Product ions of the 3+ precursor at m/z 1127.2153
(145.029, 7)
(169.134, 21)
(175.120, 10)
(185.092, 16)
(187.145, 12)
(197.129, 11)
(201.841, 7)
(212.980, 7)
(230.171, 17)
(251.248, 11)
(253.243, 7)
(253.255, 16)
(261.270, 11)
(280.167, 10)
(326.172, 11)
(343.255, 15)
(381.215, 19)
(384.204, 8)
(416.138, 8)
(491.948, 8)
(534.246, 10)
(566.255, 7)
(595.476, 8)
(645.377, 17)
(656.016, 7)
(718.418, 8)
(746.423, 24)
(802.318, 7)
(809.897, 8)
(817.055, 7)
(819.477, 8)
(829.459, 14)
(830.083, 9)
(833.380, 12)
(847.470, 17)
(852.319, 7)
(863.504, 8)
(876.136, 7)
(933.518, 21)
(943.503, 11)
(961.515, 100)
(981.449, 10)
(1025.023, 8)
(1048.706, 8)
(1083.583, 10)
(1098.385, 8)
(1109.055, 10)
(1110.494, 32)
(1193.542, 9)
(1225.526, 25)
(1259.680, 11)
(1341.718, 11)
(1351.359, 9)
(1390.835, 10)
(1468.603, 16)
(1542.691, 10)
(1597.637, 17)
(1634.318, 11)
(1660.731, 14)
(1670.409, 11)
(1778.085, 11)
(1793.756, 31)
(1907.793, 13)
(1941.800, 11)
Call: (tmt)-LSGGTTTNPSLTINPVEQDDEGNYIC(cam)QAR
Match confidence: 99%
Other possibilities: -
Mods: a TMT 6/10/11-plex tag on the N-terminus and carbamidomethylation on C26
Calculated mass: 3378.6201 Da
Cleavages seen: 14 of 28
From protein: Hemicentin (MGAL_10B047027, A0A8B6FU41)
Residues: 2207-2235
Neutral mass: 3378.624 Da
Peak annotations: 961.515: b8+; 1110.494: y9+; 1793.756: y15+; 1225.526: y10+; 746.423: b6+; 933.518: a8+; 169.134: internal PV-CO; 1597.637: y13+; 230.171: cleaved tag; 645.377: b5+; 847.470: b7+; 1468.603: y12+; 185.092: internal PS; 343.255: b1+; 829.459: b7-H2O+; 1907.793: y16+; 326.172: internal PVE; 197.129: internal PV; 943.503: b8-H2O+; 1341.718: b12-H2O+; 175.120: y1+; 534.246: y4+; 981.449: y8+; 819.477: a7+; 416.138: internal DEGN

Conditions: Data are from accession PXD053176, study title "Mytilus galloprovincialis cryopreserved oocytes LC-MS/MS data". The biological source of the sample is Mytilus galloprovincialis. Recorded for this sample: material: oocytes; multiplexed conditions: seawater control, DMSO 1.5 M, ethylene glycol 1.5 M, each cryoprotectant with flash freezing or monitored slow freezing; fraction: 4. The protein sample was treated with trypsin for digestion. Data were collected on LTQ Orbitrap Elite.